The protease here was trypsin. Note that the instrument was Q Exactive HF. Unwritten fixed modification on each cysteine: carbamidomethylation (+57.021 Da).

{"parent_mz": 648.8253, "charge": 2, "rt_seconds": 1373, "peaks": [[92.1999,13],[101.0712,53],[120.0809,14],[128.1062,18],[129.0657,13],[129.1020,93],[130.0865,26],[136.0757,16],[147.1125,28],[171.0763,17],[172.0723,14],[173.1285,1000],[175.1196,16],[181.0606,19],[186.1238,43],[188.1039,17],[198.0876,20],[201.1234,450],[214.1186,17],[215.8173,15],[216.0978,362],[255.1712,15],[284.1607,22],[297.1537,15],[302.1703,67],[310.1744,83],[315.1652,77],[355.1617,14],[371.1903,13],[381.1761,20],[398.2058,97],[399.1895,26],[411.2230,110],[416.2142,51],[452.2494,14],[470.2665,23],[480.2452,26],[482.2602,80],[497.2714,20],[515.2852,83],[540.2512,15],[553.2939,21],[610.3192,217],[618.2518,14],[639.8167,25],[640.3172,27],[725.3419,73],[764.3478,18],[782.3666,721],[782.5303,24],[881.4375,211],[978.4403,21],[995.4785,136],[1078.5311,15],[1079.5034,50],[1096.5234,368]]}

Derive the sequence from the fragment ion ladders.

A precursor at m/z 648.8253 with charge 2+ means a neutral mass of 1295.636 Da.

For the y series, read from the C-terminus and start from water plus a proton (19.018):
y1 147.1125: +128.0947 = K
y2 310.1744: +163.0619 = Y
y3 411.2230: +101.0486 = T
y4 482.2602: +71.0372 = A
y5 553.2939: +71.0337 = A
y6 610.3192: +57.0253 = G
y7 725.3419: +115.0227 = D
y8 782.3666: +57.0247 = G
y9 881.4375: +99.0709 = V
y10 995.4785: +114.0410 = N
y11 1096.5234: +101.0449 = T
The whole peptide (MH+) lies 200.12 above the last y ion, matching possibly L/I + S, or T + V (order not shown)

b ions, from the N-terminus, starting at a proton (1.007):
b2 201.1234: +200.1161 = possibly L/I + S, or T + V (order not shown)
b3 302.1703: +101.0469 = T
b4 416.2142: +114.0439 = N
b5 515.2852: +99.0710 = V

Putting the steps together: <gap 200.1161>TNVGDGAATYK. This is not a full sequence.

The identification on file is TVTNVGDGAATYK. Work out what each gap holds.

TV weighs 200.116, for the gap of 200.1161.
Whole peptide: calculated 1295.636 Da, measured 1295.636.

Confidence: very high, 99%
Peak assignments: 173.13 a_2, 782.37 y_8, 201.12 b_2, 1096.52 y_11, 216.10 int(TN), 610.32 y_6, 881.44 y_9, 995.48 y_10, 411.22 y_3, 398.21 b_4-H2O, 129.10 y_1-H2O, 515.29 b_5, 310.17 y_2, 482.26 y_4, 315.17 int(VTN), 725.34 y_7, 302.17 b_3, 101.07 int(GA-CO), 416.21 b_4, 1079.50 y_11-NH3, 186.12 int(NV-CO), 147.11 y_1, 640.32 precursor-NH3++, 399.19 b_4-NH3, 130.09 y_1-NH3, 639.82 precursor-H2O++, 284.16 b_3-H2O, 553.29 y_5, 497.27 b_5-H2O, 198.09 int(TN-H2O), 764.35 y_8-H2O, 188.10 int(TN-CO), 214.12 int(NV), 136.08 immonium Y, 540.25 y_11-NH3++, 297.15 y_6-NH3++, 129.07 int(GA)